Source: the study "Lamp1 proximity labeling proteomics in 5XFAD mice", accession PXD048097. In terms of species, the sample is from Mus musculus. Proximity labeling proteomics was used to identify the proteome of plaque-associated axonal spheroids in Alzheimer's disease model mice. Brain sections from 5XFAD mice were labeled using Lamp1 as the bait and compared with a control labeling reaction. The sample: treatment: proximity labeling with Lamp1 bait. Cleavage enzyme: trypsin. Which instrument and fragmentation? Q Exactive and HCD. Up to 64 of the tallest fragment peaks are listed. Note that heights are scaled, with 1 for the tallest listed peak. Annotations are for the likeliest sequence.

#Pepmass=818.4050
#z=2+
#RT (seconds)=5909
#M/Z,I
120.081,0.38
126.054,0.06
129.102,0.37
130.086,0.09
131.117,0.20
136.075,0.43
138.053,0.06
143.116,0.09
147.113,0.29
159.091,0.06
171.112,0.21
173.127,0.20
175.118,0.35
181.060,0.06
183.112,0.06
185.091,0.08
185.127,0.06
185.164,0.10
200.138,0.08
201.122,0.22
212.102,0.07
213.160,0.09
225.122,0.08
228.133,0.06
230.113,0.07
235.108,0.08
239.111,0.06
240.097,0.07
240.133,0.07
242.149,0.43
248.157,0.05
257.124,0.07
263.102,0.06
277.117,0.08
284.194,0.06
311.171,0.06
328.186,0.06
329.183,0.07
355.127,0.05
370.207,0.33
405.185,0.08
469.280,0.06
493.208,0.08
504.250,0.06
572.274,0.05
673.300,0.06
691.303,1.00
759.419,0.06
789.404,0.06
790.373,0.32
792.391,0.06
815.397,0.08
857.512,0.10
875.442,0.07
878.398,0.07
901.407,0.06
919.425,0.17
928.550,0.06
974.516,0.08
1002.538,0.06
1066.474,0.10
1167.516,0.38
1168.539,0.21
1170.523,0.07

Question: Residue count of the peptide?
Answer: Its length is 14 residues.

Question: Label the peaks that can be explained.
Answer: y1 147.113; y4 493.208; y6 691.303; y7 790.373; y8 919.425; y9 1066.474; y10 1167.516; b2 242.149; b3 370.207; b4 469.280; y1-H2O 129.102; y1-NH3 130.086; y6-H2O 673.300; y8-H2O 901.407; b2-NH3 225.122; internal VT-CO 173.127; internal VT-H2O 183.112; internal QV-CO 200.138; internal VT 201.122; internal QV 228.133; internal QQ 257.124; internal FE 277.117; internal QVT-H2O 311.171; internal QVT 329.183; imm F 120.081

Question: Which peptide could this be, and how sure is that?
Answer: {"LQQVTFEVPTC[+57.0215]EGK": "very strong, 99%"}

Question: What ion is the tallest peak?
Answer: m/z 691.303 = y6; the last 6 residues (PTCEGK), charge 1+.